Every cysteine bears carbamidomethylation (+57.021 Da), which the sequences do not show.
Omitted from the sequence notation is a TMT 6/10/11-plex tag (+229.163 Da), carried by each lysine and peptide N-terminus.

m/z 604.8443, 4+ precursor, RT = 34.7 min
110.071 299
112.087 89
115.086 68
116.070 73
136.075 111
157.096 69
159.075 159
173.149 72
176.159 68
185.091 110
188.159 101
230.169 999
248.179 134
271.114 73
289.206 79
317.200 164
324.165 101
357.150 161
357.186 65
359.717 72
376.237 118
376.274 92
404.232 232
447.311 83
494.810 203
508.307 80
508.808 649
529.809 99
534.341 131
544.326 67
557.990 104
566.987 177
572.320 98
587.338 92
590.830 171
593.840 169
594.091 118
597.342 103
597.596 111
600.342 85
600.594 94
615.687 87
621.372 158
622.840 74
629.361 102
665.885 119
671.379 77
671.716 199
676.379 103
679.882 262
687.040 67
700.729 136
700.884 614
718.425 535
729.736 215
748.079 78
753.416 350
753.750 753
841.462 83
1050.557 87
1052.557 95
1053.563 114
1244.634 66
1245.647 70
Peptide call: SSPASKPGSTPSRPSSAK 0.99
PTMs: only the fixed ones | Explained intensity: 55% | Bond coverage: 11 of 17 | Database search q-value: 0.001 | Observed mass: 2415.348 Da
Peaks accounted for:
110.071 299 unknown
112.087 89 imm(R-NH3)
115.086 68 unknown
116.070 73 unknown
136.075 111 unknown
157.096 69 internal SP-CO
159.075 159 internal AS
173.149 72 unknown
176.159 68 unknown
185.091 110 internal SP
188.159 101 unknown
230.169 999 cleaved tag
248.179 134 unknown
271.114 73 unknown
289.206 79 a1
317.200 164 b1
324.165 101 unknown
357.150 161 unknown
357.186 65 unknown
359.717 72 y5^2+
376.237 118 a2
376.274 92 y1
404.232 232 b2
447.311 83 y2
494.810 203 unknown
508.307 80 unknown
508.808 649 b6^2+
529.809 99 y8^2+
534.341 131 y3
544.326 67 a4
557.990 104 unknown
566.987 177 b13^3+
572.320 98 b4
587.338 92 unknown
590.830 171 unknown
593.840 169 unknown
594.091 118 unknown
597.342 103 unknown
597.596 111 unknown
600.342 85 precursor-H2O^4+
600.594 94 precursor-NH3^4+
615.687 87 y14^3+
621.372 158 y4
622.840 74 unknown
629.361 102 b9^2+
665.885 119 unknown
671.379 77 unknown
671.716 199 y16^3+
676.379 103 unknown
679.882 262 b10^2+
687.040 67 unknown
700.729 136 y17^3+
700.884 614 y12^2+
718.425 535 y5
729.736 215 unknown
748.079 78 unknown
753.416 350 unknown
753.750 753 unknown
841.462 83 b13-NH3^2+
1050.557 87 unknown
1052.557 95 unknown
1053.563 114 unknown
1244.634 66 unknown
1245.647 70 unknown

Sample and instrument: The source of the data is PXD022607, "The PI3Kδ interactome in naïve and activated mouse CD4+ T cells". In terms of species, the sample is from Mus musculus. Peptides were produced with trypsin as the protease. Mass spectrometer Q Exactive Plus, fragmentation HCD.